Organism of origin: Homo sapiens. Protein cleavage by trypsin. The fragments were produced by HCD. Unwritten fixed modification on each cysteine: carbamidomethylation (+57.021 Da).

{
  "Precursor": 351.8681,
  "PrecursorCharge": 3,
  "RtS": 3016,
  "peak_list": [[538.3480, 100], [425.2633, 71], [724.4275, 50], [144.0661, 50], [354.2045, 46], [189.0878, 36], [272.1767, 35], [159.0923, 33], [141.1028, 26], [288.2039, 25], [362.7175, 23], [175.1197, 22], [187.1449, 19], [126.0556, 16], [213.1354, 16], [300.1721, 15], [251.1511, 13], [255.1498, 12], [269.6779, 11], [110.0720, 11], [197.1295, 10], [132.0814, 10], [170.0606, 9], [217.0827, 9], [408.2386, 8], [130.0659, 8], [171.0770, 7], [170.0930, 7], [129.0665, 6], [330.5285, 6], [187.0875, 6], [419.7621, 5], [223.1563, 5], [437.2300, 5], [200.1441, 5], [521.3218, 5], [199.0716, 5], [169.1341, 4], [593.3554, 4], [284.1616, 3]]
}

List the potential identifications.
DTIWLHIR
Match confidence: 0.99

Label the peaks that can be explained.
y1 at 175.1197, y2 at 288.2039, y3 at 425.2633, y3++ at 213.1354, y4 at 538.3480, y4++ at 269.6779, y5 at 724.4275, y5++ at 362.7175, b2 at 217.0827, y3-NH3 at 408.2386, y4-NH3 at 521.3218, y5-NH3++ at 354.2045, b2-H2O at 199.0716, a2 at 189.0878, internal-LH-CO at 223.1563, internal-LH at 251.1511, internal-IW-CO at 272.1767, internal-IW at 300.1721, internal-WLH at 437.2300, imm. H at 110.0720, imm. W at 159.0923